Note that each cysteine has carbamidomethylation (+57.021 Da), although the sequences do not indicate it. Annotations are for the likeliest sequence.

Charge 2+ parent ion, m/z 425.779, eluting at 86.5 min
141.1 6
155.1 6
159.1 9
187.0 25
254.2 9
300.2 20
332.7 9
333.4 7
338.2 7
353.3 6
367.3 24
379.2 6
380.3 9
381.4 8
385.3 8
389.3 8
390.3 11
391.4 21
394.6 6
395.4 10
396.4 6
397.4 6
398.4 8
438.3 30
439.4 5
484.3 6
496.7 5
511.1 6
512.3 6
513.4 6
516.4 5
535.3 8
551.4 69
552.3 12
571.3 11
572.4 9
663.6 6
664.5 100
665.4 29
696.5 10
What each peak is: 155.1 is y_1 +K[+8.0142], 254.2 is y_2 +V, 367.3 is y_3 +L, 438.3 is y_4 +A, 551.4 is y_5 +L, 664.5 is y_6 +L, 332.7 is y_6++, 187.0 is b_2 +GE, 300.2 is b_3 +L, 484.3 is b_5 +LA, 696.5 is b_7 +LV, 159.1 is a_2, 385.3 is a_4, 439.4 is y_4 M+1, 552.3 is y_5 M+1, 665.4 is y_6 M+1
Proposed sequence: GELLALVK[+8.0142]
Confidence in the match: 99%
Other contenders: none
PTMs: a heavy SILAC label on K8 | Molecular formula: C33[13C]6H71N7[15N]2O11 | Calculated mass: 849.5415 Da | Matched intensity: 67% | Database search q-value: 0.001 | Protein match: CDK5 regulatory subunit-associated protein 3 (CDK5RAP3, Q96JB5) | Protein's organism: Homo sapiens

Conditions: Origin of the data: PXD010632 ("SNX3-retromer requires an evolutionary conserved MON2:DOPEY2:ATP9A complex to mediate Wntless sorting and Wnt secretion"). The sample is from Homo sapiens. Experimental condition: strain: RPE-1; material: cell lysate; extract: GFP nanotrap immunoprecipitation; silac channels: GFP (light), GFP-SNX3 (medium), GFP-SNX12 (heavy). Enzymatic digestion was performed using trypsin. These are CID spectra acquired on LTQ Orbitrap Velos. Fragment m/z values are accurate only to about 0.5.